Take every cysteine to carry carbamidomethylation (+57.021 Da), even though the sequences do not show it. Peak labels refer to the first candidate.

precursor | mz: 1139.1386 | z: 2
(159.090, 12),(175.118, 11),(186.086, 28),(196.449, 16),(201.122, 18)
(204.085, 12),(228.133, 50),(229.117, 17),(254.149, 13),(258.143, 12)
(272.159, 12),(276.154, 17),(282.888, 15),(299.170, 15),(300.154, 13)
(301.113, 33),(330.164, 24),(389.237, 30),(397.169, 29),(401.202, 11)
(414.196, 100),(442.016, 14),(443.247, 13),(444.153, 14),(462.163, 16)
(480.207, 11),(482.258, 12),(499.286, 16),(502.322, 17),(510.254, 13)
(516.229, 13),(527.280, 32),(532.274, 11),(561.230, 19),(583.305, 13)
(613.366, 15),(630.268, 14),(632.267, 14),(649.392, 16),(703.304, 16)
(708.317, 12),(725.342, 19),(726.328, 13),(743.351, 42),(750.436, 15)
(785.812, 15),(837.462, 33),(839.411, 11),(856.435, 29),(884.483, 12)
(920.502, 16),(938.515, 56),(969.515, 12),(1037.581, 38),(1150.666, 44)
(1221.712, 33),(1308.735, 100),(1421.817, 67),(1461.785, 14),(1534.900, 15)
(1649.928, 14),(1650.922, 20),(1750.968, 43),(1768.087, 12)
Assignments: 276.154 = y2+ +EK, 389.237 = y3+ +I, 502.322 = y4+ +I, 649.392 = y5+ +F, 750.436 = y6+ +T, 837.462 = y7+ +S, 938.515 = y8+ +T, 1037.581 = y9+ +V, 1150.666 = y10+ +L, 1221.712 = y11+ +A, 1308.735 = y12+ +S, 1421.817 = y13+ +I, 1534.900 = y14+ +I, 1649.928 = y15+ +D, 1750.968 = y16+ +T, 228.133 = b2+ +LN, 299.170 = b3+ +A, 414.196 = b4+ +D, 527.280 = b5+ +I, 743.351 = b7+ +TD, 856.435 = b8+ +I, 969.515 = b9+ +I, 258.143 = y2-H2O+, 920.502 = y8-H2O+, 397.169 = b4-NH3+, 510.254 = b5-NH3+, 725.342 = b7-H2O+, 726.328 = b7-NH3+, 839.411 = b8-NH3+, 499.286 = a5+, 186.086 = internal NA, 201.122 = internal IS, 229.117 = internal DI, 254.149 = internal ISA-H2O, 272.159 = internal ISA, 300.154 = internal ADI, 301.113 = internal NAD, 330.164 = internal DIT, 401.202 = internal ADIT, 443.247 = internal ITDI, 1650.922 = y15+ M+1
Interpretation: LNADITDIISALVTSTFIIEK
Match probability: 0.99
PTMs: none | Molecular formula: C103H173N23O34 | Calculated monoisotopic mass: 2276.2515 Da | Observed mass: 2276.263 Da | Order taken from the database: L1-N2, E20-K21

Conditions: The sample derives from Sparus aurata. Sample details: material: skin mucus; treatment: hypoxia. Protease used: trypsin. Mass spectrometer used: Q Exactive.